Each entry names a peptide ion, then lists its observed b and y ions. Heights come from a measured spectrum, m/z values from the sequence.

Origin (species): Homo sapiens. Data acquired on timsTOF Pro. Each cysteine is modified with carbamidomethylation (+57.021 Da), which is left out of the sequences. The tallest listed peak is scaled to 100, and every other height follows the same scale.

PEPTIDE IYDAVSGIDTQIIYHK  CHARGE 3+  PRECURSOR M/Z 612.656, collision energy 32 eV
392.182 52 b3
447.235 34 y3
451.758 54 y7++
509.272 42 y8++
560.319 30 y4
562.287 32 b5
565.814 54 y9++
637.841 67 y11++
673.403 39 y5
687.375 47 y12++
780.407 43 y14++
801.462 49 y6
861.938 52 y15++
902.509 100 y7
1017.536 33 y8
1130.620 84 y9
1274.674 53 y11
1276.642 30 b12

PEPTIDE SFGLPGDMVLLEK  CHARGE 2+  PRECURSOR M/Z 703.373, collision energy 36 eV
235.108 80 b2
292.129 100 b3
389.239 56 y3
405.213 61 b4
502.324 40 y4
732.432 13 y6
904.481 63 y8
1001.534 81 y9
1171.639 84 y11

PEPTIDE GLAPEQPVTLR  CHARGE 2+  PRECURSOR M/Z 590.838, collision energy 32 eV
288.203 17 y2
339.203 35 b4
389.251 41 y3
488.319 47 y4
585.372 89 y5
596.304 42 b6
713.430 65 y6
842.473 41 y7
893.473 35 b9
939.526 100 y8
1010.563 43 y9

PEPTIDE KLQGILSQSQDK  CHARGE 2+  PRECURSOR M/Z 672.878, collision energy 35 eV
477.230 57 y4
540.350 73 b5
605.289 20 y5
653.434 45 b6
692.321 89 y6
805.405 76 y7
975.511 23 y9
1103.569 100 y10

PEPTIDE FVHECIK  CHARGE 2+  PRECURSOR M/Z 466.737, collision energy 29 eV
420.228 64 y3
549.270 100 y4
673.276 98 b5
686.329 55 y5
785.397 69 y6
786.360 81 b6

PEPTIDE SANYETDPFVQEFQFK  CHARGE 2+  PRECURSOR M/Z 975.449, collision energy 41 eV
436.183 100 b4
666.273 64 b6
781.300 84 b7
826.409 73 y6
1169.599 67 y9
1385.674 55 y11